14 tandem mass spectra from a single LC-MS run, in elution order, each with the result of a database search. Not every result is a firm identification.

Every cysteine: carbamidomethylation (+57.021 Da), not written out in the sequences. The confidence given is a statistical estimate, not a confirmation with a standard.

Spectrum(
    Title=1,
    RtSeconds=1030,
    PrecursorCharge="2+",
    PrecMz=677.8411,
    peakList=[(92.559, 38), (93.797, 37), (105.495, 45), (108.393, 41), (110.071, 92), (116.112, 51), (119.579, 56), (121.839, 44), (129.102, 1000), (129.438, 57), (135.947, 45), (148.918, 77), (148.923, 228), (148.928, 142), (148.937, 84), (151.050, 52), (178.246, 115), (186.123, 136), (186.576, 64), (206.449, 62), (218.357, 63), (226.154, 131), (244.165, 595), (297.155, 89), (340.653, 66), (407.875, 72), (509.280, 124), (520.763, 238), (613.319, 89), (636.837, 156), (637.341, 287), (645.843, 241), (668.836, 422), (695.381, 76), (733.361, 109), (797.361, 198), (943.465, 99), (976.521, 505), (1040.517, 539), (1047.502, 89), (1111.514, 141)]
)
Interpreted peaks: 244.165 y2+ | 509.280 y5+ | 695.381 y7+ | 943.465 y9+ | 1040.517 y10+ | 520.763 y10++ | 613.319 y12++ | 1111.514 b11+ | 129.102 y1-H2O+ | 226.154 y2-H2O+ | 976.521 y10-CH4SO+ | 297.155 b3-H2O+ | 645.843 precursor-CH4SO++ | 668.836 precursor-H2O++ | 110.071 immonium H
Match: EGKPTM(+15.99)SVGAHPK, probability 99%
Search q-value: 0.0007
Order not fixed by the main ion series: G2-K3, T5-M6, S7-V8, G9-H11, P12-K13

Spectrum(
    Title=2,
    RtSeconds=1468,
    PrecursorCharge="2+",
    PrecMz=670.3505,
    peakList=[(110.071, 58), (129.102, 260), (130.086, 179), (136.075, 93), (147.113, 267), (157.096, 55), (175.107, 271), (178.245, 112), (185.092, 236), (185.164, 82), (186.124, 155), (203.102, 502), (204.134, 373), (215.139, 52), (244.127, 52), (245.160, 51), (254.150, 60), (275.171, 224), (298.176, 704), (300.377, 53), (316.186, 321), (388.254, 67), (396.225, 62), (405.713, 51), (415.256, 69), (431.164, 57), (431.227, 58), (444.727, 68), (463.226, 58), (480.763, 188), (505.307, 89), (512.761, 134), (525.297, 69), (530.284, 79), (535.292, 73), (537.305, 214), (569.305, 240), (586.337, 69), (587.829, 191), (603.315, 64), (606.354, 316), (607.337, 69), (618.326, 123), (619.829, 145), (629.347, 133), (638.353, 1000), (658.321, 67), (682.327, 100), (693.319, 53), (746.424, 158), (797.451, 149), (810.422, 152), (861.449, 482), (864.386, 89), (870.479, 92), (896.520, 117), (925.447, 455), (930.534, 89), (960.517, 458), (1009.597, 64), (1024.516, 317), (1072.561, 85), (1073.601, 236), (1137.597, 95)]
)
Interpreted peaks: 147.113 y1+ | 204.134 y2+ | 275.171 y3+ | 388.254 y4+ | 535.292 y5+ | 682.327 y6+ | 810.422 y7+ | 405.713 y7++ | 925.447 y8+ | 463.226 y8++ | 1024.516 y9+ | 512.761 y9++ | 1137.597 y10+ | 569.305 y10++ | 619.829 y11++ | 203.102 b2+ | 316.186 b3+ | 415.256 b4+ | 530.284 b5+ | 129.102 y1-H2O+ | 130.086 y1-NH3+ | 186.124 y2-H2O+ | 618.326 y6-CH4SO+ | 746.424 y7-CH4SO+ | 861.449 y8-CH4SO+ | 431.227 y8-CH4SO++ | 960.517 y9-CH4SO+ | 480.763 y9-CH4SO++ | 1073.601 y10-CH4SO+ | 537.305 y10-CH4SO++ | 587.829 y11-CH4SO++ | 185.092 b2-H2O+ | 298.176 b3-H2O+ | 175.107 a2+ | 638.353 precursor-CH4SO++ | 215.139 int TL | 244.127 int DK
Match: TTLVDKM(+15.99)M(+15.99)LAGK, probability 99%
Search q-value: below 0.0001
Order not fixed by the main ion series: none

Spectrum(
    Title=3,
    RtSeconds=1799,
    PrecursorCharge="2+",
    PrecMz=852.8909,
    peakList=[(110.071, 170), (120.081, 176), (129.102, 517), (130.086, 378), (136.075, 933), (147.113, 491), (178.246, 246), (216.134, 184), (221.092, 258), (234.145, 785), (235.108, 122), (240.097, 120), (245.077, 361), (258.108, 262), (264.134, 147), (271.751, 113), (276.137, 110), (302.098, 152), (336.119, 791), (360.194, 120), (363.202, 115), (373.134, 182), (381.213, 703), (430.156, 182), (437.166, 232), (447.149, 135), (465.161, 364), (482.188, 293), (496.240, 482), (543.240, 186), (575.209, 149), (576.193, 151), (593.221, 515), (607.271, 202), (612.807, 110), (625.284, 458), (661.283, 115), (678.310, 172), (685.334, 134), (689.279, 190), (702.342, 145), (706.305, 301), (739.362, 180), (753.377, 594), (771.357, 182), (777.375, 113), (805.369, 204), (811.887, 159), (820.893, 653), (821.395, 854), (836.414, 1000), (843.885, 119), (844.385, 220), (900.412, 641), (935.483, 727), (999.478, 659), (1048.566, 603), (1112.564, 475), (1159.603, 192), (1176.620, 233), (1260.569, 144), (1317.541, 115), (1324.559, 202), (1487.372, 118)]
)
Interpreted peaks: 147.113 y1+ | 234.145 y2+ | 381.213 y3+ | 496.240 y4+ | 625.284 y5+ | 753.377 y6+ | 900.412 y7+ | 999.478 y8+ | 1112.564 y9+ | 685.334 y11++ | 771.357 y13++ | 221.092 b2+ | 336.119 b3+ | 465.161 b4+ | 593.221 b5+ | 706.305 b6+ | 805.369 b7+ | 129.102 y1-H2O+ | 130.086 y1-NH3+ | 216.134 y2-H2O+ | 363.202 y3-H2O+ | 607.271 y5-H2O+ | 836.414 y7-CH4SO+ | 935.483 y8-CH4SO+ | 1048.566 y9-CH4SO+ | 1176.620 y10-CH4SO+ | 739.362 y13-CH4SO++ | 447.149 b4-H2O+ | 575.209 b5-H2O+ | 576.193 b5-NH3+ | 689.279 b6-NH3+ | 1260.569 b11-CH4SO+ | 437.166 a4+ | 678.310 a6+ | 777.375 a7+ | 820.893 precursor-CH4SO++ | 843.885 precursor-H2O++ | 844.385 precursor-NH3++ | 235.108 int FS | 240.097 int EQ-H2O | 245.077 int DE | 258.108 int EQ | 276.137 int M(+15.99)K | 302.098 int GDE | 360.194 int LVM(+15.99) | 373.134 int DEQ | 430.156 int GDEQ | 120.081 immonium F | 136.075 immonium Y | 821.395 precursor-CH4SO++ M+1
Match: YGDEQLVM(+15.99)KEDFSK, probability 99%
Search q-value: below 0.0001
Order not fixed by the main ion series: none

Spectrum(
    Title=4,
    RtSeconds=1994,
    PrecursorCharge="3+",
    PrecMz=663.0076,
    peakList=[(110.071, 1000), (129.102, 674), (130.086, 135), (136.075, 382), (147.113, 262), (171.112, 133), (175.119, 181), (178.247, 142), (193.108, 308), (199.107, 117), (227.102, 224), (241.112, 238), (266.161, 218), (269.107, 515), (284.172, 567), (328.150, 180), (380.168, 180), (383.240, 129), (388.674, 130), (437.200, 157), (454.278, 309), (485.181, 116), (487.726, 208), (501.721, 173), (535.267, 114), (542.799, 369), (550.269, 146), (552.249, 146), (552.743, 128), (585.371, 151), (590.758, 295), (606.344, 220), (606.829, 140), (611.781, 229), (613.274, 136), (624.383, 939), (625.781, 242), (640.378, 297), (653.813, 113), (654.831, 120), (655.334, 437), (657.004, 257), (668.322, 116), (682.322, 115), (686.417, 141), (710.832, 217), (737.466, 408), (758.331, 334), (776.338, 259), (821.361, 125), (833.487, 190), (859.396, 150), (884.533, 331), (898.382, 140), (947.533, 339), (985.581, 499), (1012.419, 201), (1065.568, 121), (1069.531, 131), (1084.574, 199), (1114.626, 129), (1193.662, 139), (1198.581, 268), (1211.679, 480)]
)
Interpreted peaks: 147.113 y1+ | 284.172 y2+ | 383.240 y3+ | 454.278 y4+ | 624.383 y6+ | 737.466 y7+ | 884.533 y8+ | 985.581 y9+ | 1114.626 y10+ | 1211.679 y11+ | 606.344 y11++ | 269.107 b2+ | 485.181 b4+ | 613.274 b5+ | 776.338 b6+ | 388.674 b6++ | 437.200 b7++ | 501.721 b8++ | 552.249 b9++ | 625.781 b10++ | 682.322 b11++ | 710.832 b12++ | 129.102 y1-H2O+ | 130.086 y1-NH3+ | 266.161 y2-H2O+ | 1193.662 y11-H2O+ | 758.331 b6-H2O+ | 241.112 a2+ | 657.004 precursor-H2O+++ | 171.112 int IG | 199.107 int PE-CO | 227.102 int PE | 328.150 int PET | 110.071 immonium H | 136.075 immonium Y
Match: HMSEKYPETFIGIAVHK, probability 99%
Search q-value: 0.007
Order not fixed by the main ion series: H1-M2, S3-E4

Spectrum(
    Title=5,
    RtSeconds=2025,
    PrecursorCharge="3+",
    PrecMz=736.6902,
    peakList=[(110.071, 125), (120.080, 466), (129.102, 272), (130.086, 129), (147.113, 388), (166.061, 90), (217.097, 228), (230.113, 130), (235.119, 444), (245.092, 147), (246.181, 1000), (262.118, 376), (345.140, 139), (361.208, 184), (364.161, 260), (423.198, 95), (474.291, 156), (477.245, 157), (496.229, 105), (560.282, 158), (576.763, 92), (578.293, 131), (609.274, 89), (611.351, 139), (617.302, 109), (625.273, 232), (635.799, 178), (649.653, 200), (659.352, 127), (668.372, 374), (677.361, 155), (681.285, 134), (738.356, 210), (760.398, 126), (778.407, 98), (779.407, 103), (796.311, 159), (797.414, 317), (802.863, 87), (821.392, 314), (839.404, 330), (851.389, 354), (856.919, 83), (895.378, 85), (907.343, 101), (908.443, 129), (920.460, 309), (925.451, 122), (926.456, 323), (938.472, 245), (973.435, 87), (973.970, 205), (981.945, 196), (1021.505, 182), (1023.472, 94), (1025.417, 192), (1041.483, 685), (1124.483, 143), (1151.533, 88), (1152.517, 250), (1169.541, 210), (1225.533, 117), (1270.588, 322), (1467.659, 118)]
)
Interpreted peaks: 147.113 y1+ | 246.181 y2+ | 361.208 y3+ | 474.291 y4+ | 611.351 y5+ | 668.372 y6+ | 797.414 y7+ | 926.456 y8+ | 1041.483 y9+ | 1169.541 y10+ | 1270.588 y11+ | 635.799 y11++ | 856.919 y15++ | 925.451 y16++ | 617.302 y16+++ | 973.970 y17++ | 649.653 y17+++ | 262.118 b2+ | 496.229 b4+ | 625.273 b5+ | 738.356 b6+ | 839.404 b7+ | 938.472 b8+ | 981.945 b17++ | 129.102 y1-H2O+ | 130.086 y1-NH3+ | 779.407 y7-H2O+ | 908.443 y8-H2O+ | 1023.472 y9-H2O+ | 1151.533 y10-H2O+ | 1152.517 y10-NH3+ | 576.763 y10-NH3++ | 245.092 b2-NH3+ | 821.392 b7-H2O+ | 920.460 b8-H2O+ | 1021.505 b9-H2O+ | 973.435 b17-NH3++ | 230.113 int TQ | 235.119 int PH | 345.140 int TQD | 364.161 int PHE | 423.198 int GHLD | 477.245 int PHEL | 578.293 int PHELT | 677.361 int PHELTV | 110.071 immonium H | 120.080 immonium F
Match: FNPHELTVTQDEEGHLDVK, probability 99%
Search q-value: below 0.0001
Order not fixed by the main ion series: F1-N2

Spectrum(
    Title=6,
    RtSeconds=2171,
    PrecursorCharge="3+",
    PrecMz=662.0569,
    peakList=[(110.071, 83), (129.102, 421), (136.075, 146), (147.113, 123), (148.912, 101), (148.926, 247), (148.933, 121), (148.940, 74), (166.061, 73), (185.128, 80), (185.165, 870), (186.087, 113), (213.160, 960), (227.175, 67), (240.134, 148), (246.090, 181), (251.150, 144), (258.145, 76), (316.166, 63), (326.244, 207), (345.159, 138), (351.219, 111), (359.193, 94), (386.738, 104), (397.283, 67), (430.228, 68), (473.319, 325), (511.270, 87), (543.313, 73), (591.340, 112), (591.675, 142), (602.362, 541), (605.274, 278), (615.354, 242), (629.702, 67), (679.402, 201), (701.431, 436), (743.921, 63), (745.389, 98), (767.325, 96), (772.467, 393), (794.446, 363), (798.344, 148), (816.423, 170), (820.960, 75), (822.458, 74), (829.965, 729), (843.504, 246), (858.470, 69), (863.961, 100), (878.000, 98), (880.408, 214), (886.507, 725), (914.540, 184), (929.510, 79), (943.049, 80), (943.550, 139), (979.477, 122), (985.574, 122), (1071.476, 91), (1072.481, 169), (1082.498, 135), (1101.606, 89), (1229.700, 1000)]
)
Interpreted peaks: 147.113 y1+ | 473.319 y4+ | 602.362 y5+ | 701.431 y6+ | 351.219 y6++ | 772.467 y7+ | 386.738 y7++ | 843.504 y8+ | 914.540 y9+ | 985.574 y10+ | 1229.700 y12+ | 615.354 y12++ | 679.402 y13++ | 743.921 y14++ | 794.446 y15++ | 829.965 y16++ | 886.507 y17++ | 591.340 y17+++ | 943.049 y18++ | 213.160 b2+ | 326.244 b3+ | 397.283 b4+ | 129.102 y1-H2O+ | 820.960 y16-H2O++ | 878.000 y17-NH3++ | 185.165 a2+ | 185.128 int IA | 227.175 int LI | 240.134 int EK-H2O | 258.145 int EK | 316.166 int PFA | 359.193 int TEK | 430.228 int ATEK | 591.675 y17+++ M+1 | 943.550 y18++ M+1
Match: VLIATEKPFAAAAVEGIRK, probability 99%
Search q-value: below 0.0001
Order not fixed by the main ion series: P8-F9, G16-R18

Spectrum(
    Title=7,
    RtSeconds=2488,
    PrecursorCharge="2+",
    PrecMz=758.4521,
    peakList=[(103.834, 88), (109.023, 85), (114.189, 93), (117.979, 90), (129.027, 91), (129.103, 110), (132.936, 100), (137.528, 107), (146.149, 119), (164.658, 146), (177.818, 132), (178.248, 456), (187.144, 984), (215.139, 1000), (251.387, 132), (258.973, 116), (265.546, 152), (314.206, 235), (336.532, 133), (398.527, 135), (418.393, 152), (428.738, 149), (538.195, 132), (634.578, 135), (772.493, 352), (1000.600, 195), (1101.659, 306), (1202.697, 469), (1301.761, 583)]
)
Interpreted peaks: 772.493 y7+ | 1000.600 y9+ | 1101.659 y10+ | 1202.697 y11+ | 1301.761 y12+ | 215.139 b2+ | 314.206 b3+ | 129.103 y1-H2O+ | 187.144 a2+
Match: TIVTTEVIAEIAKK, probability 90%
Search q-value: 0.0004
Order not fixed by the main ion series: T1-I2, E6-V7, I8-K14

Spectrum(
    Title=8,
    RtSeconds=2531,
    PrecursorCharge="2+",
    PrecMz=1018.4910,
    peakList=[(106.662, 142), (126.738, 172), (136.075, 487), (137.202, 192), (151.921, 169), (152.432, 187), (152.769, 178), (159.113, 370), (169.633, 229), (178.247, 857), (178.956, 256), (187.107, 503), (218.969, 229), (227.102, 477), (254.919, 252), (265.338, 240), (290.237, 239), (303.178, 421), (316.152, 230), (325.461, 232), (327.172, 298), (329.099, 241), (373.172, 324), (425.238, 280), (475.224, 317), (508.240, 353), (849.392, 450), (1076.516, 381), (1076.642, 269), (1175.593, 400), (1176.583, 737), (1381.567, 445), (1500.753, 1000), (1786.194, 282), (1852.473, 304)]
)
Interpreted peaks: 849.392 y8+ | 1076.516 y10+ | 1175.593 y11+ | 1500.753 y14+ | 187.107 b2+ | 316.152 b3+ | 373.172 b4+ | 159.113 a2+ | 425.238 int PEVV | 136.075 immonium Y
Match: SVEGYPEVVNITDNSADVK, probability 90%
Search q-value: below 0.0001
Order not fixed by the main ion series: S1-V2, P6-V8, N10-I11, T12-K19

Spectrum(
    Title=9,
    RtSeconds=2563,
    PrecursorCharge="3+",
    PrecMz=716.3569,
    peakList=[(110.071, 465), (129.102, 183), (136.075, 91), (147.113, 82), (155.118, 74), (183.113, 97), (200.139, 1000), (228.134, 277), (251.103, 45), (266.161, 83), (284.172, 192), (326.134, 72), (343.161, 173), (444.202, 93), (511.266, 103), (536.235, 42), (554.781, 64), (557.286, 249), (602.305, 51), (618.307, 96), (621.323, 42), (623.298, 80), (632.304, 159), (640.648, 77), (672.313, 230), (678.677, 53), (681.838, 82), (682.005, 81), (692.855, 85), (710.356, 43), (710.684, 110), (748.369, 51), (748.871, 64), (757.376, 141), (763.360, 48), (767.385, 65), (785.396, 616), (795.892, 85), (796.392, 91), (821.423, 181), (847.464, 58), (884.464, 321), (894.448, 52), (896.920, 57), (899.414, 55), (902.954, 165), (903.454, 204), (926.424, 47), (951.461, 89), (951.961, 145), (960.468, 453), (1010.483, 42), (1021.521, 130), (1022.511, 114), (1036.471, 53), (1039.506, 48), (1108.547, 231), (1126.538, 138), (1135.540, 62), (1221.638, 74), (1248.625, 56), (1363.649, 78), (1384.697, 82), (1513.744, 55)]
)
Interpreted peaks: 147.113 y1+ | 284.172 y2+ | 444.202 y3+ | 557.286 y4+ | 672.313 y5+ | 785.396 y6+ | 884.464 y7+ | 1021.521 y8+ | 511.266 y8++ | 1108.547 y9+ | 554.781 y9++ | 1221.638 y10+ | 1384.697 y11+ | 692.855 y11++ | 1513.744 y12+ | 757.376 y12++ | 821.423 y13++ | 902.954 y14++ | 602.305 y14+++ | 960.468 y15++ | 640.648 y15+++ | 228.134 b2+ | 343.161 b3+ | 763.360 b6+ | 926.424 b7+ | 1039.506 b8+ | 1126.538 b9+ | 632.304 b10++ | 681.838 b11++ | 795.892 b13++ | 129.102 y1-H2O+ | 266.161 y2-H2O+ | 767.385 y6-H2O+ | 748.369 y12-H2O++ | 894.448 y14-NH3++ | 951.461 y15-H2O++ | 951.961 y15-NH3++ | 326.134 b3-NH3+ | 623.298 b10-H2O++ | 200.139 a2+ | 710.356 precursor-H2O+++ | 710.684 precursor-NH3+++ | 536.235 int DYKE | 110.071 immonium H | 136.075 immonium Y | 748.871 y12-H2O++ M+1 | 796.392 b13++ M+1 | 903.454 y14++ M+1
Match: NIDYKEYLSHVIDLCHK, probability 99%
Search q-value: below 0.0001
Order not fixed by the main ion series: N1-I2

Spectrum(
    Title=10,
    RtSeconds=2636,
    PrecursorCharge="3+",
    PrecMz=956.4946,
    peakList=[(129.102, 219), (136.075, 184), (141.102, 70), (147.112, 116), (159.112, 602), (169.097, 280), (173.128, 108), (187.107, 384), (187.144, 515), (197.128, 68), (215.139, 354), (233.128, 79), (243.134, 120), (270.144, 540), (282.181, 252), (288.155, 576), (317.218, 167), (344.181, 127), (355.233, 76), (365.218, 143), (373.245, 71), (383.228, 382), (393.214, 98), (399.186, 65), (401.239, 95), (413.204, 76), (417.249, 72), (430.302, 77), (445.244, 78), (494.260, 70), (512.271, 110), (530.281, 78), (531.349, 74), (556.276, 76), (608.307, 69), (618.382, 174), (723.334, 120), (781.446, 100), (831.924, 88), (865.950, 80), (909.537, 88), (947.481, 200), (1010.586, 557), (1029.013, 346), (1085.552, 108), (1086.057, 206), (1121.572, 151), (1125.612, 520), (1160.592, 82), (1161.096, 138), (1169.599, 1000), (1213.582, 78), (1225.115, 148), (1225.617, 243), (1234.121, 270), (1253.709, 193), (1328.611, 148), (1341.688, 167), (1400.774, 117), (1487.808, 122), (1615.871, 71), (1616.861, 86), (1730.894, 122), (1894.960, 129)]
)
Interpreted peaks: 147.112 y1+ | 317.218 y3+ | 159.112 y3++ | 430.302 y4+ | 531.349 y5+ | 618.382 y6+ | 781.446 y7+ | 909.537 y8+ | 1010.586 y9+ | 1125.612 y10+ | 1253.709 y11+ | 1400.774 y12+ | 1487.808 y13+ | 1615.871 y14+ | 1730.894 y15+ | 865.950 y15++ | 947.481 y16++ | 1029.013 y17++ | 1085.552 y18++ | 1169.599 y20++ | 1234.121 y21++ | 187.107 b2+ | 288.155 b3+ | 401.239 b4+ | 530.281 b5+ | 129.102 y1-H2O+ | 1160.592 y20-H2O++ | 1161.096 y20-NH3++ | 1225.115 y21-H2O++ | 1225.617 y21-NH3++ | 169.097 b2-H2O+ | 270.144 b3-H2O+ | 383.228 b4-H2O+ | 512.271 b5-H2O+ | 373.245 a4+ | 187.144 int TI-CO | 197.128 int TI-H2O | 215.139 int TI | 243.134 int IE | 282.181 int PAI | 344.181 int TIE | 393.214 int TKY | 445.244 int PAIY | 608.307 int PAIYY | 723.334 int PAIYYD | 136.075 immonium Y | 1086.057 y18++ M+1 | 1616.861 y14+ M+1
Match: SVTIEPAIYYDQSFKDTKYSTIGLK, probability 99%
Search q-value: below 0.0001
Order not fixed by the main ion series: S1-V2, P6-A7, G23-L24

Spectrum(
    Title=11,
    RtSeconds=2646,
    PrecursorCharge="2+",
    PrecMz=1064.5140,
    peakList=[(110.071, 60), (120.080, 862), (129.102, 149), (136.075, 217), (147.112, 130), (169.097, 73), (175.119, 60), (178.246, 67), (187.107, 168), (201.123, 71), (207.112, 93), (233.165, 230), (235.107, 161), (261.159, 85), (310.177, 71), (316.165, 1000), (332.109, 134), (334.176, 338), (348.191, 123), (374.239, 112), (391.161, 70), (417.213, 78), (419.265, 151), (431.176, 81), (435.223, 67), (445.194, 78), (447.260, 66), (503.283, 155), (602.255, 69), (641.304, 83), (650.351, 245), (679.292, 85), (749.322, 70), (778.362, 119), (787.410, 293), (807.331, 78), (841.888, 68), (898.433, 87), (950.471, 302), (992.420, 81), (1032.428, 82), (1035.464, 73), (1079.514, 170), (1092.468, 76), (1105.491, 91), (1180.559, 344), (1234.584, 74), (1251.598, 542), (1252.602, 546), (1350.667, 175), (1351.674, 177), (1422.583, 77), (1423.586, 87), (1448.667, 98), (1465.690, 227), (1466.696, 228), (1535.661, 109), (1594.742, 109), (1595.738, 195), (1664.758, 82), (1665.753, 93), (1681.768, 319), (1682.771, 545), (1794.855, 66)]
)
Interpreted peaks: 147.112 y1+ | 374.239 y3+ | 503.283 y4+ | 650.351 y5+ | 787.410 y6+ | 950.471 y7+ | 1079.514 y8+ | 1180.559 y9+ | 1251.598 y10+ | 1350.667 y11+ | 1465.690 y12+ | 1594.742 y13+ | 1681.768 y14+ | 1794.855 y15+ | 187.107 b2+ | 334.176 b3+ | 447.260 b4+ | 778.362 b7+ | 129.102 y1-H2O+ | 1234.584 y10-NH3+ | 1448.667 y12-NH3+ | 169.097 b2-H2O+ | 316.165 b3-H2O+ | 419.265 a4+ | 201.123 int IS | 207.112 int SF-CO | 233.165 int FI-CO | 235.107 int SF | 261.159 int FI | 332.109 int SED | 348.191 int SFI | 391.161 int FEN | 431.176 int SEDV | 435.223 int SFIS | 445.194 int ISED | 110.071 immonium H | 120.080 immonium F | 136.075 immonium Y | 1252.602 y10+ M+1 | 1351.674 y11+ M+1 | 1466.696 y12+ M+1 | 1595.738 y13+ M+1 | 1682.771 y14+ M+1
Match: VSFISEDVATEYHFENIK, probability 99%
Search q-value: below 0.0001
Order not fixed by the main ion series: V1-S2, N16-I17

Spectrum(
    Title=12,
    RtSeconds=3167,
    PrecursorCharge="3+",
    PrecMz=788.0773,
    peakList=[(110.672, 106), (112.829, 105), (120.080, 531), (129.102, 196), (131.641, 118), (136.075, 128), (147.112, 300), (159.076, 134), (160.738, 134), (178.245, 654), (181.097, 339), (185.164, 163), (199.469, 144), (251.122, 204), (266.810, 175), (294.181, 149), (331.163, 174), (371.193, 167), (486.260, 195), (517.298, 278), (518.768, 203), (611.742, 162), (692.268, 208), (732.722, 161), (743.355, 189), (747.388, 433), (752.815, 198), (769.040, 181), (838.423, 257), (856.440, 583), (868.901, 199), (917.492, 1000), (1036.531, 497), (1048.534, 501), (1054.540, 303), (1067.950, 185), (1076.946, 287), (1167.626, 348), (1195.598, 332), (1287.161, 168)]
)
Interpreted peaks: 147.112 y1+ | 517.298 y5+ | 747.388 y7+ | 917.492 y9+ | 1048.534 y10+ | 1195.598 y11+ | 371.193 b4+ | 743.355 b7+ | 856.440 b8+ | 1054.540 b10+ | 1167.626 b11+ | 129.102 y1-H2O+ | 838.423 b8-H2O+ | 1036.531 b10-H2O+ | 518.768 b10-H2O++ | 159.076 a2+ | 120.080 immonium F
Match: EGAIKEDIPTLFMGLTEAEAVK, probability 90%
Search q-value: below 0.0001
Order not fixed by the main ion series: E1-I4, K5-D7, P9-T10, G14-L15, T16-E17, A18-V21

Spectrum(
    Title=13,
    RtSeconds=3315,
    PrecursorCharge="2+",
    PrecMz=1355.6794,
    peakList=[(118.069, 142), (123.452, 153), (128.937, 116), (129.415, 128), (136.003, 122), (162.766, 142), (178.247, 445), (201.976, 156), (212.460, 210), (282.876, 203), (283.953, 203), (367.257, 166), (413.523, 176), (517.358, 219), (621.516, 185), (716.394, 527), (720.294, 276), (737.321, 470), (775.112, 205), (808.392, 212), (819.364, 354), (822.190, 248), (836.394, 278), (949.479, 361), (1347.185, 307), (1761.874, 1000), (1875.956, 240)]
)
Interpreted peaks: 716.394 y6+ | 1761.874 y15+ | 737.321 b6+ | 836.394 b7+ | 949.479 b8+ | 720.294 b6-NH3+ | 819.364 b7-NH3+ | 808.392 a7+ | 1347.185 precursor-NH3++
Match: QVEQDHVIPSVYNLWADADLLER, probability 60%

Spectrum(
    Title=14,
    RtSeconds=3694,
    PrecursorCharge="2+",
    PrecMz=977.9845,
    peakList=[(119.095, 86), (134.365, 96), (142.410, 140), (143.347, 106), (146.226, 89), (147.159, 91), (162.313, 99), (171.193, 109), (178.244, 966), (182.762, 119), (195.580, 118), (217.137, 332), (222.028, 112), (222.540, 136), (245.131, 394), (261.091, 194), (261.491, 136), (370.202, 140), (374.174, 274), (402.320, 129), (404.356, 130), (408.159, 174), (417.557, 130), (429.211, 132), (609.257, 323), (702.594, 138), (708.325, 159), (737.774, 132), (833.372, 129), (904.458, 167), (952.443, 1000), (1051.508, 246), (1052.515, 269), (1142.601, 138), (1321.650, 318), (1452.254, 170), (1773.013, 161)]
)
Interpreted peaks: 609.257 y5+ | 708.325 y6+ | 952.443 y8+ | 1051.508 y9+ | 1321.650 y12+ | 245.131 b2+ | 374.174 b3+ | 904.458 b8+ | 217.137 a2+ | 261.091 int ME | 408.159 int MEF | 1052.515 y9+ M+1
Match: LMEFLGNVVPFVSEMDK, probability 90%
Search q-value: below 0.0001
Order not fixed by the main ion series: L1-M2, F4-L5, G6-V8, P10-F11, S13-K17

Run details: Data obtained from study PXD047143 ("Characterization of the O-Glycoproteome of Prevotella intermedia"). The analysed material came from Prevotella intermedia ATCC 25611 = DSM 20706. Sample details: strain: ATCC 25611. Proteins were subjected to digestion with trypsin. MS instrument: Orbitrap Fusion Lumos.